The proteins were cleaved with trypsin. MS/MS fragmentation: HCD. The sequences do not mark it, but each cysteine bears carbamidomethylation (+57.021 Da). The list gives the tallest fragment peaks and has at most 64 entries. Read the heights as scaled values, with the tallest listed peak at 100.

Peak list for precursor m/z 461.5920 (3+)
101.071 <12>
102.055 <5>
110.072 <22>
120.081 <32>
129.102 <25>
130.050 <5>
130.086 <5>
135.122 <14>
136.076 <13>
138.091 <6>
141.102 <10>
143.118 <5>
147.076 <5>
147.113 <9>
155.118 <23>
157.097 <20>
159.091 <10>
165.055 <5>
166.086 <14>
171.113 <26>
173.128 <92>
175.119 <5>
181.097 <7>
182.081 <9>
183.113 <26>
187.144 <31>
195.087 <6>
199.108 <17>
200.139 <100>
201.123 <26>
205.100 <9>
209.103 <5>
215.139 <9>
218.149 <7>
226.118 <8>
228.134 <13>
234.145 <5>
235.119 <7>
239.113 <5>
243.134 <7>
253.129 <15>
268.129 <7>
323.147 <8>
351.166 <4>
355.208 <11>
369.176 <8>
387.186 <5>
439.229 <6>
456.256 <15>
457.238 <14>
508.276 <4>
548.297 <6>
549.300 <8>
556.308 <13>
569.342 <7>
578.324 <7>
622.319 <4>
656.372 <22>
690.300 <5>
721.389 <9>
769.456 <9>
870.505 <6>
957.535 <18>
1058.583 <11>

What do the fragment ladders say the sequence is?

The precursor ion at m/z 461.5920 carries charge 3+, so its neutral mass is 1381.754 Da.

From a start of water plus a proton (19.018), the y ions read from the C-terminal end:
y1 147.113: +128.095 = K
y2 218.149: +71.036 = A
y3 355.208: +137.059 = H
y4 456.256: +101.048 = T
y5 569.342: +113.086 = L/I
y6 656.372: +87.030 = S
y7 769.456: +113.084 = L/I
y8 870.505: +101.049 = T
y9 957.535: +87.030 = S
y10 1058.583: +101.048 = T
Subtracting the last y ion from MH+: 324.18 = a gap, not read here

These singly charged ions give only part of the sequence: <gap 324.18>TSTLSLTHAK. Each L may be isoleucine.

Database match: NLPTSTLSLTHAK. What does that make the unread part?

324.18 Da is NLP, whose residues add up to 324.180.
Total: 1381.757 Da calculated, 1381.754 Da from the precursor.

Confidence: 0.99
Explained peaks: {"a2": 200.139, "y2-NH3": 201.123, "y1-H2O": 129.102, "y6": 656.372, "imm(H)": 110.072, "y9": 957.535, "y4": 456.256, "b2": 228.134, "y3": 355.208, "y10": 1058.583, "y7": 769.456, "y1": 147.113, "y2": 218.149, "y5": 569.342, "y11++": 578.324, "y8": 870.505, "y4-NH3": 439.229, "y1-NH3": 130.086, "int(PTST)": 387.186}